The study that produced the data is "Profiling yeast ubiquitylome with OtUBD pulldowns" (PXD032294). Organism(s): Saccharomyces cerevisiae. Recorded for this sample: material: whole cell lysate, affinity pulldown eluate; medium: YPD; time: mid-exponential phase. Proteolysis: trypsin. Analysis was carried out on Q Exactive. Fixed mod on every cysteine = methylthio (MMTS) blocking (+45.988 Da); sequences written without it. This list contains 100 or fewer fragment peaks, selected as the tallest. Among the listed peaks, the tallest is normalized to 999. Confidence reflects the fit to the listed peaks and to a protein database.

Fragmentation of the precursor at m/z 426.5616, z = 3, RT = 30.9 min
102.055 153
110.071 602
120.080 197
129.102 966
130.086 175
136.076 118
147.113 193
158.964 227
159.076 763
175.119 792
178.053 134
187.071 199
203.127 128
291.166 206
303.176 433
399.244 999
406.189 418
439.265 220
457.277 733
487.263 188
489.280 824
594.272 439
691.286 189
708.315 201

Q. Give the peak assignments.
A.
- y1 +K, 147.11
- y3 +GS, 291.17
- y4 +N[Deamidated], 406.19
- y6 +ST, 594.27
- y7 +N, 708.32
- b5, 457.28
- y1-H2O, 129.10
- y1-NH3, 130.09
- y7-NH3, 691.29
- b5-H2O, 439.27

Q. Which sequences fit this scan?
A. KAVASINSTN[Deamidated]GSK
Estimated confidence: near certain
Also possible: n/a

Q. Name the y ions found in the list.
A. y1, y3, y4, y6 and y7.